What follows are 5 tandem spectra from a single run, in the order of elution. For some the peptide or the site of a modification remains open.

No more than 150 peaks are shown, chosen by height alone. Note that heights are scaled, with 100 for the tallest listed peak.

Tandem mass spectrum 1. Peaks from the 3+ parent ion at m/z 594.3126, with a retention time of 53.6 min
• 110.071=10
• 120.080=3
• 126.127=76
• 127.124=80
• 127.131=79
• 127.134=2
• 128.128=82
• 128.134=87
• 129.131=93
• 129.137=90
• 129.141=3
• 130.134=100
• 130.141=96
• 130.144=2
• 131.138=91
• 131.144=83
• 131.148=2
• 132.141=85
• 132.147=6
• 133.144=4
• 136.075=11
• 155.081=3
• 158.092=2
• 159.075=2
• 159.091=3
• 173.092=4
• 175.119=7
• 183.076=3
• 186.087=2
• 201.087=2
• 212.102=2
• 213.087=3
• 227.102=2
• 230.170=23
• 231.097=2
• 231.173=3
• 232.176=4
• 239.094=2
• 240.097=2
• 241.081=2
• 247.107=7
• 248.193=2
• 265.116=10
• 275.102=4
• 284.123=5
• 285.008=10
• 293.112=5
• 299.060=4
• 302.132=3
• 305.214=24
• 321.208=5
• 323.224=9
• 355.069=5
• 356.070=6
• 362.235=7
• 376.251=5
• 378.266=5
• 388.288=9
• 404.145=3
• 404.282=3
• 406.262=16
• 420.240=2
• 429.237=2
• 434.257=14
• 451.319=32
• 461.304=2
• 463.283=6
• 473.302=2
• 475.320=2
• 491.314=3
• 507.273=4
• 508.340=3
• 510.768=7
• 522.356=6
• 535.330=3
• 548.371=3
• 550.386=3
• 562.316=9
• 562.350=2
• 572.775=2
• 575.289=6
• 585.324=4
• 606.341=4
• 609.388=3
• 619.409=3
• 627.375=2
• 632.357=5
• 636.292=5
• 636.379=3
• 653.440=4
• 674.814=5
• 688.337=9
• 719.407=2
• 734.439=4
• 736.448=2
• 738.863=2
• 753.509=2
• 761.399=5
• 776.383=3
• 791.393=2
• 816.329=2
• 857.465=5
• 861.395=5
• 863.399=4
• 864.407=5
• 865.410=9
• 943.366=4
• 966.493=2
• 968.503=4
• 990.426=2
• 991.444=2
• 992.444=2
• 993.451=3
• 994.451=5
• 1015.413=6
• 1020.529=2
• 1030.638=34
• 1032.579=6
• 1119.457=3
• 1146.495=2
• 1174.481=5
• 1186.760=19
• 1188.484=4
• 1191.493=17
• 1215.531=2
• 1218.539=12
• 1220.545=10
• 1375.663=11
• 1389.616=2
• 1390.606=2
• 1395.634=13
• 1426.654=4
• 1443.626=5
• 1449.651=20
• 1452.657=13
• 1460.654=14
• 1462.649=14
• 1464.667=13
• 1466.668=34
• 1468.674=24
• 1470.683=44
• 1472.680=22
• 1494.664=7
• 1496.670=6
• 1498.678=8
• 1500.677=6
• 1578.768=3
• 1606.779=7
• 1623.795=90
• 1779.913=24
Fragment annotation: 451.32 y1+; 522.36 y2+; 609.39 y3+; 857.47 y5+; 429.24 y5++; 1020.53 y6+; 510.77 y6++; 575.29 y7++; 1375.66 y9+; 688.34 y9++; 406.26 b1+; 632.36 b3+; 761.40 b4+; 378.27 a1+; 475.32 a2+; 136.08 Y immonium; 305.21 whole tag; 126.13 tag reporter; 127.12 tag reporter; 127.13 tag reporter; 127.13 tag reporter; 128.13 tag reporter; 128.13 tag reporter; 129.13 tag reporter; 129.14 tag reporter; 129.14 tag reporter; 130.13 tag reporter; 130.14 tag reporter; 130.14 tag reporter; 131.14 tag reporter; 131.14 tag reporter; 131.15 tag reporter; 132.14 tag reporter; 132.15 tag reporter; 133.14 tag reporter
Interpretation: [TMTpro]-TPEEYPESAK[TMTpro] + a sodium ion in place of a proton (+21.982 Da) (site open), 40%

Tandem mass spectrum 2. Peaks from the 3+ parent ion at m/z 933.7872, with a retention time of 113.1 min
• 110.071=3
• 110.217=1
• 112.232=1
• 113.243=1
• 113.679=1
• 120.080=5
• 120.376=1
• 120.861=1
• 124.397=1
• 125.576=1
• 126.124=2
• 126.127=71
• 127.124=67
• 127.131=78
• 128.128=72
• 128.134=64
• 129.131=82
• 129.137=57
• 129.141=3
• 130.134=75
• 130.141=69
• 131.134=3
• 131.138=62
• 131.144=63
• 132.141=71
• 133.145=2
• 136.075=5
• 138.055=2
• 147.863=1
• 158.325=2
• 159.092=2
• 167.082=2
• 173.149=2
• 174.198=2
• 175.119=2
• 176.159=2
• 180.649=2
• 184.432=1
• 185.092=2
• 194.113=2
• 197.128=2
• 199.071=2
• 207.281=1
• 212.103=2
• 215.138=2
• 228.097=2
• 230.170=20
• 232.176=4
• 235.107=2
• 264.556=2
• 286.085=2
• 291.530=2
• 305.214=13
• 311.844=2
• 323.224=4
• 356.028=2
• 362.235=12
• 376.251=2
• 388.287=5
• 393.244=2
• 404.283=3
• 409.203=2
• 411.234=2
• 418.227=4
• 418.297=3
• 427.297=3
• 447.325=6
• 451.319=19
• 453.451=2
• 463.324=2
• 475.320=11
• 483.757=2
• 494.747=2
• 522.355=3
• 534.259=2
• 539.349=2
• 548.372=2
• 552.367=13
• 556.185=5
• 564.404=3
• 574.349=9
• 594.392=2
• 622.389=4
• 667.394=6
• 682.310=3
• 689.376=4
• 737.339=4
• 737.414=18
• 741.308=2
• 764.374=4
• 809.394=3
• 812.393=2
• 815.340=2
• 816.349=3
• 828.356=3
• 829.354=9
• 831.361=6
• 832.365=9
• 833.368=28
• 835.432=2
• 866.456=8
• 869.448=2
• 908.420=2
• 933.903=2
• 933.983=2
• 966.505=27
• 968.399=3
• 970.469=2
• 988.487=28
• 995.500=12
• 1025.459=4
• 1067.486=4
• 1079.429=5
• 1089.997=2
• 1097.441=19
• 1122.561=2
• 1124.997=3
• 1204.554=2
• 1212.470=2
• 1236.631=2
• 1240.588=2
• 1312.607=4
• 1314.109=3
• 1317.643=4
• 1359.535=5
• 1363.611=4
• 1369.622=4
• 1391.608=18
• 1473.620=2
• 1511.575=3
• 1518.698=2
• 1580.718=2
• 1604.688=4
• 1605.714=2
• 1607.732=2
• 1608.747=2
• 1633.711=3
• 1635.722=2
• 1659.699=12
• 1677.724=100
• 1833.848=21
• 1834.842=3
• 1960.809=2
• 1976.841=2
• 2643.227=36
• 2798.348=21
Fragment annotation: 451.32 y1+; 552.37 y2+; 667.39 y3+; 869.45 y5+; 966.51 y6+; 483.76 y6++; 1204.55 y8+; 1317.64 y9+; 362.24 b1+; 475.32 b2+; 622.39 b3+; 737.41 b4+; 866.46 b5+; 995.50 b6+; 1240.59 b8+; 1369.62 b9+; 1833.85 b13+; 447.33 a2+; 594.39 a3+; 120.08 F immonium; 305.21 whole tag; 126.12 tag reporter; 126.13 tag reporter; 127.12 tag reporter; 127.13 tag reporter; 128.13 tag reporter; 128.13 tag reporter; 129.13 tag reporter; 129.14 tag reporter; 129.14 tag reporter; 130.13 tag reporter; 130.14 tag reporter; 131.13 tag reporter; 131.14 tag reporter; 131.14 tag reporter; 132.14 tag reporter; 133.15 tag reporter; 1834.84 b13+ isotope
Interpretation: [TMTpro]-GLFDEEMNEILTDPSDDTK[TMTpro] and a sodium ion in place of a proton (+21.982 Da), position not fixed by the fragments, 90%

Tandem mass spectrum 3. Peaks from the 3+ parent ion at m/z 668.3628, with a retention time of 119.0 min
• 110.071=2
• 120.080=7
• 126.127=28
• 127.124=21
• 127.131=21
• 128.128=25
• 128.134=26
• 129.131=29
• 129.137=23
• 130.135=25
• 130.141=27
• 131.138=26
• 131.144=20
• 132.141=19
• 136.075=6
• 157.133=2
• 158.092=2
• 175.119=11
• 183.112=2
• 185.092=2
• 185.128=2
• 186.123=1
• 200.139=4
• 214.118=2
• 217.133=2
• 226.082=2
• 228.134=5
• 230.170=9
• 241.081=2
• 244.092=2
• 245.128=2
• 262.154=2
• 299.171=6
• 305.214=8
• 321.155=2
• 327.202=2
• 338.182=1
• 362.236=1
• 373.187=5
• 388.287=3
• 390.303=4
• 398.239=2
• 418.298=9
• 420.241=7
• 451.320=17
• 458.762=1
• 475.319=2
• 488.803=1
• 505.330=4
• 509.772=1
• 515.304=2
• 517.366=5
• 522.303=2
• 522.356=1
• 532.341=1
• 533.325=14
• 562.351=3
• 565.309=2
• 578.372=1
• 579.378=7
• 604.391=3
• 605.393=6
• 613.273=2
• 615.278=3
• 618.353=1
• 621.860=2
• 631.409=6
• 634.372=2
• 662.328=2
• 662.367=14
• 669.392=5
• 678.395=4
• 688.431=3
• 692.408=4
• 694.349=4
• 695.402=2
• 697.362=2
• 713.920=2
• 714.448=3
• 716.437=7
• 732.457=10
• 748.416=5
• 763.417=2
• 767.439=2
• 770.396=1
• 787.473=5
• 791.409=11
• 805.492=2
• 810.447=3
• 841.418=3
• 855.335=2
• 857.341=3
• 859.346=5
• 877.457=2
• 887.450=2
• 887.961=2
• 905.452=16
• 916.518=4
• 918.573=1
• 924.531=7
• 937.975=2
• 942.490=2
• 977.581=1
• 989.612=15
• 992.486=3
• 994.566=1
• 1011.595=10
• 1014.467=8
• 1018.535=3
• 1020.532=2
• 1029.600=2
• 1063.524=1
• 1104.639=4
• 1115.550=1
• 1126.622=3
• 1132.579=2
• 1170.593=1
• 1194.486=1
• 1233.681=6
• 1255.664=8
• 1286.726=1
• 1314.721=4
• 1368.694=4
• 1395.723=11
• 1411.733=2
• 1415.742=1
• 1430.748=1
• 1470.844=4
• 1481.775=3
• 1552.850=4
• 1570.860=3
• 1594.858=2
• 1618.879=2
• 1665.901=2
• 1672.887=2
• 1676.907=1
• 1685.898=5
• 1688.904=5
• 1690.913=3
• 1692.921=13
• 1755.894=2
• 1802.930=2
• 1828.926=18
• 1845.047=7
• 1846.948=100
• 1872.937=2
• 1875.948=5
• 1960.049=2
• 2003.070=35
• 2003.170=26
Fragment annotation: 175.12 y1+; 338.18 y2+; 522.30 y4+; 692.41 y6+; 805.49 y7+; 918.57 y8+; 989.61 y9+; 1126.62 y10+; 1255.66 y11+; 362.24 b1+; 475.32 b2+; 532.34 b3+; 748.42 b5+; 877.46 b6+; 1014.47 b7+; 1368.69 b11+; 1481.78 b12+; 1594.86 b13+; 1665.90 b14+; 158.09 y1-NH3+; 321.16 y2-NH3+; 2003.07 prec+; 136.08 Y immonium; 305.21 whole tag; 126.13 tag reporter; 127.12 tag reporter; 127.13 tag reporter; 128.13 tag reporter; 128.13 tag reporter; 129.13 tag reporter; 129.14 tag reporter; 130.14 tag reporter; 130.14 tag reporter; 131.14 tag reporter; 131.14 tag reporter; 132.14 tag reporter
Interpretation: [TMTpro]-GLGTDEDAIIGILAYR with a sodium ion in place of a proton (+21.982 Da); the site is not settled, 85%

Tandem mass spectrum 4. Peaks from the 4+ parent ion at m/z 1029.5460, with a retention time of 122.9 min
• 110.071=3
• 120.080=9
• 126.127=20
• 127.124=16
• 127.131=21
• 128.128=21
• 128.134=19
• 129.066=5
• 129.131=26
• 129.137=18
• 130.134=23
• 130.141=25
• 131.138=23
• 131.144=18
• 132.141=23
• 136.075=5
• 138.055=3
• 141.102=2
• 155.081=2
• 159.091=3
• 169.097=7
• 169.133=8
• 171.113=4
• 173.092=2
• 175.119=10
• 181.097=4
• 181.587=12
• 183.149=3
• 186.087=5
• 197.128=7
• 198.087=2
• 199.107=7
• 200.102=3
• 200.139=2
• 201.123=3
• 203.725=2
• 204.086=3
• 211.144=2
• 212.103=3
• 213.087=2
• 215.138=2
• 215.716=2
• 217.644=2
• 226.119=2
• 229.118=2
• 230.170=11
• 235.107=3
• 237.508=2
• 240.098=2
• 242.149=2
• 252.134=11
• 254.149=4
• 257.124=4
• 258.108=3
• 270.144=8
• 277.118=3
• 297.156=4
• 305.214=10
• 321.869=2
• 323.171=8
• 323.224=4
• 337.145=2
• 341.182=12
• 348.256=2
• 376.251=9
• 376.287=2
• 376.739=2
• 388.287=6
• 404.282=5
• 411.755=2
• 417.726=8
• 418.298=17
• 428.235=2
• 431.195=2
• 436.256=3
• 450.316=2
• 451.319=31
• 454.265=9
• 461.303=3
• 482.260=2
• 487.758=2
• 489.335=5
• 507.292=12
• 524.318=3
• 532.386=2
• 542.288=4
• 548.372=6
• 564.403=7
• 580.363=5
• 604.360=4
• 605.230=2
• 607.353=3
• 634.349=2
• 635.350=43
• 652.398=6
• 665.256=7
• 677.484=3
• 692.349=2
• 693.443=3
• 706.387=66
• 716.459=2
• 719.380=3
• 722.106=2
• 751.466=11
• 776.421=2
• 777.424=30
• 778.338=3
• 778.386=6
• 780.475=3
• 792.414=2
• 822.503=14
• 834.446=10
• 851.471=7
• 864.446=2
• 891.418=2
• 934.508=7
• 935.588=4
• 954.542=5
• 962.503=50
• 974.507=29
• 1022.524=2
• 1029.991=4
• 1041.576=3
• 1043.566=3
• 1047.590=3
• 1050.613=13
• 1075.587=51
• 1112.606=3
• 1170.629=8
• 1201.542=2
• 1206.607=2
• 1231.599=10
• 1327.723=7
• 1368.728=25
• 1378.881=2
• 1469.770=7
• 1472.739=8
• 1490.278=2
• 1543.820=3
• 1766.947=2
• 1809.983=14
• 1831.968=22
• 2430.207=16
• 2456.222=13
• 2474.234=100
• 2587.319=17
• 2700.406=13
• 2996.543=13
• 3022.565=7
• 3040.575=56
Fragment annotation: 175.12 y1+; 778.39 y7+; 974.51 y9+; 487.76 y9++; 1170.63 y11+; 1368.73 y13+; 1469.77 y14+; 1809.98 y18+; 1022.52 y20++; 2474.23 y24+; 2587.32 y25+; 2700.41 y26+; 3040.58 y30+; 376.25 b1+; 507.29 b2+; 635.35 b3+; 706.39 b4+; 777.42 b5+; 834.45 b6+; 962.50 b7+; 1075.59 b8+; 2456.22 y24-H2O+; 3022.57 y30-H2O+; 348.26 a1+; 607.35 a3+; 934.51 a7+; 1047.59 a8+; 129.07 int AG; 141.10 int PA-CO; 155.08 int AT-H2O; 169.10 int PA; 169.13 int PV-CO; 171.11 int GL; 173.09 int AT; 181.10 int PT-H2O; 183.15 int IP-CO; 186.09 int GQ; 197.13 int PV; 199.11 int PT; 200.10 int QA; 201.12 int VT; 211.14 int IP; 242.15 int QI; 252.13 int PAT-H2O; 257.12 int AGQ; 270.14 int PAT; 341.18 int PATA; 431.20 int PTMT; 454.27 int PATAL; 665.26 int PTMTPD[Cation:Na]; 305.21 whole tag; 126.13 tag reporter; 127.12 tag reporter; 127.13 tag reporter; 128.13 tag reporter; 128.13 tag reporter; 129.13 tag reporter; 129.14 tag reporter; 130.13 tag reporter; 130.14 tag reporter; 131.14 tag reporter; 131.14 tag reporter; 132.14 tag reporter
Interpretation: [TMTpro]-AMQAAGQIPATALLPTMTPDGLAVTPTPVPVVGSQMTR plus a sodium ion in place of a proton (+21.982 Da), site not determined, 40%

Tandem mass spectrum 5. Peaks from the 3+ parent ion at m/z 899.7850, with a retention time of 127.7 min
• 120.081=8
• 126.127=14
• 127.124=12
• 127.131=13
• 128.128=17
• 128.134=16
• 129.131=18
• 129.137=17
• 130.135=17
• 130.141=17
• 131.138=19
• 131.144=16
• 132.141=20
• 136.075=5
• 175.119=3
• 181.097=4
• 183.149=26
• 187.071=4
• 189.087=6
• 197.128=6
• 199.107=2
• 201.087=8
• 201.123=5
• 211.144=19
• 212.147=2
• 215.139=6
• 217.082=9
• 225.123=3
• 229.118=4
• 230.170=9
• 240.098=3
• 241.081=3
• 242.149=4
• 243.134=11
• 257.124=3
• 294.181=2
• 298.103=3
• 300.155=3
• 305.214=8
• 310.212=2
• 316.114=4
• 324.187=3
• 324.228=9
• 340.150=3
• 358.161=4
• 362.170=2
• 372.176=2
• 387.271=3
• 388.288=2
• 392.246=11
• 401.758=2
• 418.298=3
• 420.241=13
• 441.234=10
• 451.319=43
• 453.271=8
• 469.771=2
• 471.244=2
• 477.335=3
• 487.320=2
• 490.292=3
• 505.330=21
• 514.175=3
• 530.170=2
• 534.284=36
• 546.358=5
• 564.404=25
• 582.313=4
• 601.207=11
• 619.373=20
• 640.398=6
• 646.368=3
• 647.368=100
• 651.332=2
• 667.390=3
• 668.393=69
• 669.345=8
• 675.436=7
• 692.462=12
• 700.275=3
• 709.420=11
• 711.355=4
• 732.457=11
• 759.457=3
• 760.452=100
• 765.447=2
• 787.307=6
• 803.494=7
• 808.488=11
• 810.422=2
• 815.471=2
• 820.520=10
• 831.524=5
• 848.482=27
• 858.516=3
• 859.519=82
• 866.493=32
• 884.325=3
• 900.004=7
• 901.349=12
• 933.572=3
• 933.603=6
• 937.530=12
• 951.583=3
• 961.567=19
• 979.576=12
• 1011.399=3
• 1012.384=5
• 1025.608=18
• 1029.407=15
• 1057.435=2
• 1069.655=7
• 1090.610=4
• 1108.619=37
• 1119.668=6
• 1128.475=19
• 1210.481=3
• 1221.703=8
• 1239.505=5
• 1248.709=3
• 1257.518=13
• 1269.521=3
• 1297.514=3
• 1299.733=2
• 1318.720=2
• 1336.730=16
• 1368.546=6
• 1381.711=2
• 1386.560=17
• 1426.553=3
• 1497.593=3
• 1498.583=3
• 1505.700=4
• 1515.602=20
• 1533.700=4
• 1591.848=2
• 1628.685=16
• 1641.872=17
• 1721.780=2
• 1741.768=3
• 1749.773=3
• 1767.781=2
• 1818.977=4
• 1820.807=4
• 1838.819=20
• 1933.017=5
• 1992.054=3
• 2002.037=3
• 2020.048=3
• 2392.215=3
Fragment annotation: 241.08 y2+; 514.18 y5+; 601.21 y6+; 700.28 y7+; 787.31 y8+; 1029.41 y10+; 1128.48 y11+; 1257.52 y12+; 1386.56 y13+; 1515.60 y14+; 1628.69 y15+; 1741.77 y16+; 1838.82 y17+; 420.24 b1+; 534.28 b2+; 647.37 b3+; 760.45 b4+; 859.52 b5+; 1069.66 b7+; 884.33 y9-NH3+; 1011.40 y10-H2O+; 1012.38 y10-NH3+; 1239.51 y12-H2O+; 1368.55 y13-H2O+; 1497.59 y14-H2O+; 1498.58 y14-NH3+; 1820.81 y17-H2O+; 392.25 a1+; 619.37 a3+; 732.46 a4+; 831.52 a5+; 183.15 int PI-CO; 187.07 int GE; 189.09 int ES-CO; 197.13 int VP; 201.12 int EV-CO; 211.14 int PI; 215.14 int LE-CO; 217.08 int ES; 225.12 int LE-H2O; 229.12 int EV; 243.13 int LE; 310.21 int IVP; 324.23 int PIL; 340.15 int EEV-H2O; 358.16 int EEV; 372.18 int LEE; 453.27 int PILE; 582.31 int PILEE; 711.36 int PILEEE; 305.21 whole tag; 126.13 tag reporter; 127.12 tag reporter; 127.13 tag reporter; 128.13 tag reporter; 128.13 tag reporter; 129.13 tag reporter; 129.14 tag reporter; 130.14 tag reporter; 130.14 tag reporter; 131.14 tag reporter; 131.14 tag reporter; 132.14 tag reporter; 212.15 int PI isotope
Interpretation: [TMTpro]-DNLIVPILEEEVQNSVSGESEA, carrying a sodium ion in place of a proton (+21.982 Da) at an undetermined site, 90%

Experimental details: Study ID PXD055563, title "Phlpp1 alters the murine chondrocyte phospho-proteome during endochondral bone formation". Species of origin: Mus musculus. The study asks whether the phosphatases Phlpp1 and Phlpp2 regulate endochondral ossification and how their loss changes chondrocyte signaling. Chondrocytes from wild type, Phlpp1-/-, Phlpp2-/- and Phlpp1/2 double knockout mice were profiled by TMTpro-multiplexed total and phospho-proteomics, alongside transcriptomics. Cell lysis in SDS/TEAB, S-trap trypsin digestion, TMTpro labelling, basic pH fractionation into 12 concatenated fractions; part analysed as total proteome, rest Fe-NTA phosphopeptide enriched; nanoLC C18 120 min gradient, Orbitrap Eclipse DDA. Experimental condition: material: chondrocytes; extract: total protein (unenriched); fraction: 04. Enzyme used for proteolysis: trypsin.